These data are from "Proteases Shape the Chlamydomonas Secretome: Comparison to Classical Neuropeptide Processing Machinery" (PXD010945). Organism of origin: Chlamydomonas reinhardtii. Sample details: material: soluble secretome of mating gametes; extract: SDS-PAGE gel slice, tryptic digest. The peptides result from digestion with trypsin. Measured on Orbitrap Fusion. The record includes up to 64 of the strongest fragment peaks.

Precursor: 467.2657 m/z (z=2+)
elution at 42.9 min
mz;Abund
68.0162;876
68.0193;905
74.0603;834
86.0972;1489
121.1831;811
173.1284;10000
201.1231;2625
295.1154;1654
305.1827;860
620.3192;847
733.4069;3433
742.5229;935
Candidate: TVITVDGTK
Probability: 90%
Calculated monoisotopic mass: 932.5179 Da
Precursor error: -1.1 ppm
Bonds covered: 3 of 8
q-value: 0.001
Protein: Centromere protein J C-terminal domain-containing protein (CHLRE_06g303200v5, A0A2K3DR82)
Organism: Chlamydomonas reinhardtii
Residues whose order the peaks leave open: T1-V2, T4-D6, G7-K9
Labelled peaks: 305.1827 y3, 620.3192 y6, 733.4069 y7, 201.1231 b2, 74.0603 a1, 173.1284 a2, 86.0972 imm L/I